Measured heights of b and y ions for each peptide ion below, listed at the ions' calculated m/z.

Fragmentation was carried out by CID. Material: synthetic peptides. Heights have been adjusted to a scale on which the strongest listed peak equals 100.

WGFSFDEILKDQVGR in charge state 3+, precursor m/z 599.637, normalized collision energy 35
(175.119,0.8) <y1>
(230.137,0.7) <y4++>
(232.140,10.7) <y2>
(244.108,17.9) <b2>
(287.651,1.0) <y5++>
(331.209,12.8) <y3>
(351.698,27.9) <y6++>
(391.176,11.6) <b3>
(408.240,13.9) <y7++>
(459.267,9.0) <y4>
(464.782,12.9) <y8++>
(478.208,2.8) <b4>
(529.304,23.9) <y9++>
(574.294,26.3) <y5>
(586.817,36.6) <y10++>
(625.277,0.9) <b5>
(660.351,60.0) <y11++>
(669.822,3.7) <b11++>
(702.389,3.7) <y6>
(703.867,99.6) <y12++>
(733.851,0.9) <b12++>
(740.304,1.3) <b6>
(777.402,100.0) <y13++>
(805.912,83.7) <y14++>
(811.896,1.2) <b14++>
(815.473,1.9) <y7>
(869.346,0.6) <b7>
(928.557,0.4) <y8>
(982.430,0.9) <b8>
(1057.600,0.3) <y9>
(1095.515,1.3) <b9>
(1172.627,0.1) <y10>
(1223.609,0.2) <b10>

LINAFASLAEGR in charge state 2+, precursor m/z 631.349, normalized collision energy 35
(227.175,12.2) <b2>
(232.140,19.3) <y2>
(341.218,14.4) <b3>
(361.183,31.9) <y3>
(412.255,25.1) <b4>
(432.220,63.0) <y4>
(461.243,0.9) <y9++>
(518.265,24.0) <y10++>
(545.304,27.6) <y5>
(559.324,34.0) <b5>
(574.807,7.1) <y11++>
(630.361,0.1) <b6>
(632.336,0.1) <y6>
(703.373,100.0) <y7>
(717.393,11.7) <b7>
(830.477,21.5) <b8>
(850.442,84.3) <y8>
(901.514,22.3) <b9>
(921.479,20.8) <y9>
(1030.557,15.7) <b10>
(1035.522,73.3) <y10>
(1087.578,5.6) <b11>
(1148.606,1.1) <y11>

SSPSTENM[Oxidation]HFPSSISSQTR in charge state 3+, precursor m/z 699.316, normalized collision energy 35
(246.132,1.6) <y4++>
(272.124,3.1) <b3>
(276.167,2.7) <y2>
(289.648,0.6) <y5++>
(346.190,0.7) <y6++>
(359.156,2.4) <b4>
(404.225,2.8) <y3>
(433.222,1.0) <y8++>
(460.204,1.7) <b5>
(481.749,20.6) <y9++>
(491.257,7.2) <y4>
(494.195,2.2) <b9++>
(555.283,9.5) <y10++>
(578.289,23.7) <y5>
(589.246,2.9) <b6>
(616.256,8.3) <b11++>
(659.772,9.0) <b12++>
(691.373,17.6) <y6>
(703.288,0.3) <b13++>
(703.289,0.3) <b7>
(754.352,17.8) <y13++>
(759.830,10.7) <b14++>
(778.405,7.9) <y7>
(803.346,4.8) <b15++>
(818.873,9.0) <y14++>
(846.862,1.6) <b16++>
(850.325,1.8) <b8>
(865.437,6.0) <y8>
(869.397,21.2) <y15++>
(910.891,7.6) <b17++>
(912.913,13.5) <y16++>
(961.415,100.0) <b18++>
(961.439,100.0) <y17++>
(962.490,60.0) <y9>
(987.384,1.3) <b9>
(1004.955,0.8) <y18++>
(1109.559,2.1) <y10>
(1134.452,4.1) <b10>
(1231.505,0.3) <b11>
(1246.617,0.3) <y11>
(1318.537,0.1) <b12>

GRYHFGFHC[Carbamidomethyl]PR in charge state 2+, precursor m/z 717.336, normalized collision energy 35
(214.130,7.4) <b2>
(272.172,26.9) <y2>
(331.164,1.3) <b5++>
(377.193,7.9) <b3>
(387.179,7.1) <y6++>
(432.202,30.6) <y3>
(433.209,8.7) <b7++>
(460.713,10.8) <y7++>
(501.738,15.8) <b8++>
(514.252,33.9) <b4>
(529.243,62.3) <y8++>
(569.261,39.9) <y4>
(581.754,41.1) <b9++>
(610.775,42.9) <y9++>
(630.280,58.8) <b10++>
(661.320,40.4) <b5>
(688.825,54.2) <y10++>
(773.351,100.0) <y6>
(865.410,32.8) <b7>
(920.420,80.9) <y7>
(1002.469,57.6) <b8>
(1057.479,46.4) <y8>
(1162.500,18.8) <b9>
(1220.542,70.0) <y9>
(1259.553,41.7) <b10>

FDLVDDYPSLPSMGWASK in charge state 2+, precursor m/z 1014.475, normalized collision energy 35
(305.182,1.0) <y3>
(376.187,2.9) <b3>
(475.255,2.8) <b4>
(491.261,2.4) <y4>
(532.266,0.3) <y10++>
(548.283,4.5) <y5>
(580.792,0.3) <y11++>
(590.282,3.0) <b5>
(662.324,0.6) <y12++>
(679.323,2.2) <y6>
(705.309,4.9) <b6>
(766.355,1.8) <y7>
(777.351,1.3) <y14++>
(826.885,2.5) <y15++>
(863.408,74.7) <y8>
(868.372,26.1) <b7>
(883.427,3.5) <y16++>
(965.425,3.2) <b8>
(976.492,6.2) <y9>
(1052.457,1.7) <b9>
(1063.524,5.5) <y10>
(1160.577,100.0) <y11>
(1165.541,25.6) <b10>
(1262.594,0.9) <b11>
(1323.640,12.7) <y12>
(1349.626,1.2) <b12>
(1438.667,6.2) <y13>
(1480.667,2.3) <b13>
(1537.688,1.0) <b14>
(1553.694,11.2) <y14>
(1652.762,0.6) <y15>
(1723.767,1.9) <b15>
(1794.804,1.3) <b16>
(1881.836,0.8) <b17>

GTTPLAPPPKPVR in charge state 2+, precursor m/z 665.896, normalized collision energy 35
(260.124,0.1) <b3>
(274.187,0.3) <y2>
(347.224,1.5) <y6++>
(357.177,0.7) <b4>
(371.240,3.1) <y3>
(395.750,11.1) <y7++>
(431.269,5.5) <y8++>
(470.261,1.2) <b5>
(499.335,0.6) <y4>
(529.306,0.6) <b11++>
(536.337,46.6) <y10++>
(541.298,7.2) <b6>
(586.861,6.9) <y11++>
(596.388,2.1) <y5>
(637.385,4.3) <y12++>
(638.351,3.4) <b7>
(693.441,7.1) <y6>
(735.404,0.9) <b8>
(790.493,100.0) <y7>
(832.456,0.4) <b9>
(861.531,9.4) <y8>
(960.551,1.2) <b10>
(974.615,1.7) <y9>
(1057.604,0.4) <b11>
(1071.667,4.0) <y10>
(1156.672,1.7) <b12>
(1172.715,0.1) <y11>

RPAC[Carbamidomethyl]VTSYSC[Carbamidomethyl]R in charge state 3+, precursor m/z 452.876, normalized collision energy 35
(163.103,0.1) <b3++>
(168.078,0.1) <y2++>
(175.119,1.9) <y1>
(211.594,1.5) <y3++>
(243.118,2.7) <b4++>
(254.161,3.5) <b2>
(292.652,7.7) <b5++>
(293.126,16.1) <y4++>
(325.198,1.8) <b3>
(335.150,6.2) <y2>
(343.176,100.0) <b6++>
(386.692,15.6) <b7++>
(387.166,39.5) <y6++>
(422.182,41.5) <y3>
(436.700,6.0) <y7++>
(468.224,34.7) <b8++>
(485.229,9.6) <b4>
(511.740,8.0) <b9++>
(516.716,1.1) <y8++>
(552.234,3.2) <y9++>
(584.297,20.1) <b5>
(585.245,46.3) <y4>
(591.755,7.7) <b10++>
(600.760,1.2) <y10++>
(672.277,51.3) <y5>
(685.345,13.8) <b6>
(772.377,4.8) <b7>
(773.325,14.1) <y6>
(872.393,0.6) <y7>
(935.440,0.5) <b8>
(1022.472,0.1) <b9>
(1182.503,0.1) <b10>

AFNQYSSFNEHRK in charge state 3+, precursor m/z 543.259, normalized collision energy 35
(147.113,0.1) <y1>
(219.113,6.3) <b2>
(220.640,0.7) <y3++>
(285.161,0.1) <y4++>
(303.214,0.1) <y2>
(333.156,1.3) <b3>
(342.183,0.2) <y5++>
(415.717,0.3) <y6++>
(440.273,0.5) <y3>
(459.233,4.1) <y7++>
(461.214,2.2) <b4>
(502.749,6.5) <y8++>
(569.315,0.1) <y4>
(584.281,19.4) <y9++>
(624.278,1.5) <b5>
(648.310,12.4) <y10++>
(663.281,0.1) <b11++>
(683.358,0.2) <y5>
(705.331,100.0) <y11++>
(711.310,0.9) <b6>
(741.331,0.5) <b12++>
(778.866,2.7) <y12++>
(798.342,0.1) <b7>
(917.459,0.1) <y7>
(1004.491,0.1) <y8>
(1059.453,0.1) <b9>
(1167.554,0.1) <y9>
(1188.496,0.1) <b10>

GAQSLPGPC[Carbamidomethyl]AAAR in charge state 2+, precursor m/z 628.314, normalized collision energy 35
(175.119,0.1) <y1>
(246.156,0.4) <y2>
(257.124,0.9) <b3>
(317.193,1.8) <y3>
(323.160,0.3) <y6++>
(344.156,0.9) <b4>
(388.230,0.3) <y4>
(400.198,1.2) <y8++>
(456.740,0.9) <y9++>
(457.241,29.0) <b5>
(500.256,1.7) <y10++>
(548.261,0.3) <y5>
(554.293,1.2) <b6>
(564.285,2.4) <y11++>
(599.803,11.7) <y12++>
(611.315,5.4) <b7>
(645.314,1.3) <y6>
(702.335,1.5) <y7>
(708.367,0.1) <b8>
(799.388,100.0) <y8>
(868.398,0.9) <b9>
(912.472,1.3) <y9>
(939.435,0.6) <b10>
(999.504,1.4) <y10>
(1010.472,0.7) <b11>
(1081.510,0.9) <b12>
(1127.563,0.2) <y11>
(1198.600,0.1) <y12>

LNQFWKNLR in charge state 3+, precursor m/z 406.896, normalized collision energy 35
(175.119,1.6) <y1>
(201.627,0.3) <y3++>
(228.134,5.6) <b2>
(265.674,3.3) <y4++>
(288.203,1.2) <y2>
(356.193,1.1) <b3>
(358.714,6.2) <y5++>
(402.246,1.2) <y3>
(409.221,0.1) <b6++>
(432.248,5.9) <y6++>
(466.243,0.1) <b7++>
(496.277,24.4) <y7++>
(503.261,0.6) <b4>
(530.341,1.0) <y4>
(553.299,100.0) <y8++>
(689.341,0.7) <b5>
(716.420,0.7) <y5>
(817.436,0.1) <b6>
(863.489,0.4) <y6>
(931.478,0.1) <b7>

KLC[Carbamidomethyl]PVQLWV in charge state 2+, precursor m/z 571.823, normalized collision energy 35
(242.186,2.5) <b2>
(250.138,4.6) <b4++>
(304.166,26.7) <y2>
(402.217,40.9) <b3>
(417.250,10.7) <y3>
(420.244,11.3) <b7++>
(499.270,48.4) <b4>
(513.284,100.0) <b8++>
(598.338,12.5) <b5>
(726.397,13.7) <b6>
(741.429,16.8) <y6>
(839.481,59.8) <b7>
(901.460,4.8) <y7>
(1014.544,5.6) <y8>
(1025.560,9.1) <b8>